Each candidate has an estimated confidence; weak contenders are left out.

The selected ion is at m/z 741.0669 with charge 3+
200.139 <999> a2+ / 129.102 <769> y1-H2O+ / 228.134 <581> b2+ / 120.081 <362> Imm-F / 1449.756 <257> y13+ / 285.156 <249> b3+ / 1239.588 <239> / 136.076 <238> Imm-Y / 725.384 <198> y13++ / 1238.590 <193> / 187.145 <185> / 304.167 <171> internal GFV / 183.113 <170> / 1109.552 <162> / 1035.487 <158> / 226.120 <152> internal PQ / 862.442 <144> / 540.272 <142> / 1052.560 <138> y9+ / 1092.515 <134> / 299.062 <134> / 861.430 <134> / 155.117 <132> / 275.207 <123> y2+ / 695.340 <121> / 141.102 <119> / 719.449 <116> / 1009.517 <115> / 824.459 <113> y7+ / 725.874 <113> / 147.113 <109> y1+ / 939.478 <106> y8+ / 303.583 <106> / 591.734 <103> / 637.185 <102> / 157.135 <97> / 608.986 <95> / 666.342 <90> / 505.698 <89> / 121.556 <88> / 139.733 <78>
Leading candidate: NIGLGFVAPQTAIN(deam)GTYIDKK
Estimated confidence: 90%
Competing matches: none found
Calculated monoisotopic mass: 2220.1790 Da
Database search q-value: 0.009
Protein match: Small ribosomal subunit protein uS17 (H312_01169, A0A059F332)
Order not fixed by the main ion series: N1-I2, L4-A8, P9-A12, G15-D19

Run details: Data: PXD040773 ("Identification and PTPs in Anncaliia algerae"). This one is from Anncaliia algerae. Protein cleavage by trypsin. Run on Q Exactive HF, fragmented with HCD.